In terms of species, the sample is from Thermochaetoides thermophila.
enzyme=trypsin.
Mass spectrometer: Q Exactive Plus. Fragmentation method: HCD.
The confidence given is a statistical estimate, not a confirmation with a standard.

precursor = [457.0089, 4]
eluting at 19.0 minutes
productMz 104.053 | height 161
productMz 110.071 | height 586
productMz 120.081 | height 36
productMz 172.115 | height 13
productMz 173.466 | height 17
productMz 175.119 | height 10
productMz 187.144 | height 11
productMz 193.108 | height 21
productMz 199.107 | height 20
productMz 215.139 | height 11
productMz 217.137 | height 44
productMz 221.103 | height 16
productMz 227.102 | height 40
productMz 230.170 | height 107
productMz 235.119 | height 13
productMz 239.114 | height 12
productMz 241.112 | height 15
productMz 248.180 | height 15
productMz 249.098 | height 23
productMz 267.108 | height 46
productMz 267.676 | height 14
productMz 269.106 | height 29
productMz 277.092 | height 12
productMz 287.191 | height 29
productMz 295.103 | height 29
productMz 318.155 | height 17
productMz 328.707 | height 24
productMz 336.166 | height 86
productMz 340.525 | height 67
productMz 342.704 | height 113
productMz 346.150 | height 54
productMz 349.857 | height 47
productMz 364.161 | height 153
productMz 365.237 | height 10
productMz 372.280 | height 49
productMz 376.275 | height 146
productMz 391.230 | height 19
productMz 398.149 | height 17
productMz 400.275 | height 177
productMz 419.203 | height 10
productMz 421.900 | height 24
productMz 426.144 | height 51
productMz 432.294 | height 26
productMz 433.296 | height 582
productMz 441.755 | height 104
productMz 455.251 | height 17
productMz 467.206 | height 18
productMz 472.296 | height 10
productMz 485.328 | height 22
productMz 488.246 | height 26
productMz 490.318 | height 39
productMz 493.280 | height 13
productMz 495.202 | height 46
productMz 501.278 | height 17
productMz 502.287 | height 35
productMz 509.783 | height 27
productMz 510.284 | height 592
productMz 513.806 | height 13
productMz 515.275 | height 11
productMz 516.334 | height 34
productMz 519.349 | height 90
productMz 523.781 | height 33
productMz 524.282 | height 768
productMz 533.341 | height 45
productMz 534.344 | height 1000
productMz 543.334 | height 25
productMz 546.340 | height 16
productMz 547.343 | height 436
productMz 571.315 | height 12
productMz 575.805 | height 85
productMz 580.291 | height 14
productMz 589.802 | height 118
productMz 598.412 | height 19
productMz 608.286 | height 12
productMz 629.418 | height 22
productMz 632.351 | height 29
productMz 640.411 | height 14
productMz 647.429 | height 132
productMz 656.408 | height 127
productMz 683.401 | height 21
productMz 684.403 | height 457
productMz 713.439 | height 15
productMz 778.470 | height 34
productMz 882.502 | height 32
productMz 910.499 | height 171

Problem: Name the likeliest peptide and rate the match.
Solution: [TMT6plex]-GLFHPEHMITGK[TMT6plex] (confident)

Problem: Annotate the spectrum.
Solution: 376.275 is y1, 433.296 is y2, 534.344 is y3, 267.676 is y3^2+, 647.429 is y4, 778.470 is y5, 571.315 is y8^2+, 287.191 is b1, 400.275 is b2, 547.343 is b3, 684.403 is b4, 342.704 is b4^2+, 391.230 is b5^2+, 910.499 is b6, 524.282 is b7^2+, 349.857 is b7^3+, 589.802 is b8^2+, 516.334 is y3-H2O, 629.418 is y4-H2O, 515.275 is b7-H2O^2+, 372.280 is a2, 519.349 is a3, 656.408 is a4, 882.502 is a6, 187.144 is internal-IT-CO, 199.107 is internal-PE-CO, 215.139 is internal-IT, 227.102 is internal-PE, 235.119 is internal-HP, 239.114 is internal-EH-CO, 241.112 is internal-HM-CO, 249.098 is internal-EH-H2O, 267.108 is internal-EH, 269.106 is internal-HM, 346.150 is internal-HPE-H2O, 364.161 is internal-HPE, 398.149 is internal-EHM, 495.202 is internal-PEHM, 608.286 is internal-PEHMI, 104.053 is immonium M, 110.071 is immonium H, 120.081 is immonium F, 230.170 is whole tag

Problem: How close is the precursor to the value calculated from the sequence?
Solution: Computed m/z 457.0103, giving -3.1 ppm error.

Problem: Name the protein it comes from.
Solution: Tubulin alpha chain (CTHT_0015250, G0S1Y1, Chaetomium thermophilum), residues 85 to 96.